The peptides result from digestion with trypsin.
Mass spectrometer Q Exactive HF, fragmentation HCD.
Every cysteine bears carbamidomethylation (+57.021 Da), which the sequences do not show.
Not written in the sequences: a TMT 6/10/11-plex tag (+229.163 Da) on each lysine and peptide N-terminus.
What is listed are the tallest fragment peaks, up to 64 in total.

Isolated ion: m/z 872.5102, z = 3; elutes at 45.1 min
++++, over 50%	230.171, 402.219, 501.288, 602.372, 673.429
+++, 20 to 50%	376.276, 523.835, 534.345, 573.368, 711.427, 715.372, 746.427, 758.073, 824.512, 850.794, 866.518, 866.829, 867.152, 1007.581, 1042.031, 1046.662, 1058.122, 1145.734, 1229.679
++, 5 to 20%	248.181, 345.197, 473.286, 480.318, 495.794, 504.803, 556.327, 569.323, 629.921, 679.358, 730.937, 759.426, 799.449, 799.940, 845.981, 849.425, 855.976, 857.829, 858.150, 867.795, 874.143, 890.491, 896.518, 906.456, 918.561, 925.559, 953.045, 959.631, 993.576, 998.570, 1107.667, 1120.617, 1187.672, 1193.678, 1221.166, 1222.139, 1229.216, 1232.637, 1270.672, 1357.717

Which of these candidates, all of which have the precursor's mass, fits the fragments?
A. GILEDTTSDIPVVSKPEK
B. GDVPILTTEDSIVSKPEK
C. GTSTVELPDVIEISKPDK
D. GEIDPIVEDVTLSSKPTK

Which one? B, GDVPILTTEDSIVSKPEK. The matched b and y ions number 10 for A, 25 for B, 4 for C and 2 for D.

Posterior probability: 99%
What each peak is: 602.372 is y3, 230.171 is whole tag, 402.219 is b2, 501.288 is b3, 673.429 is y8^2, 866.829 is parent-NH3^3, 376.276 is y1, 1007.581 is b15^2, 1058.122 is y15^2, 1046.662 is y5, 711.427 is b5, 824.512 is b6, 523.835 is y5^2, 866.518 is parent-H2O^3, 1145.734 is y6, 573.368 is y6^2, 1270.672 is b10, 1107.667 is y16^2, 998.570 is b15-H2O^2, 925.559 is b7, 473.286 is a3, 896.518 is y12^2, 480.318 is y4^2, 730.937 is y9^2, 959.631 is y4, 1120.617 is b17^2, 953.045 is y13^2, 845.981 is y11^2, 1357.717 is b11, 629.921 is y7^2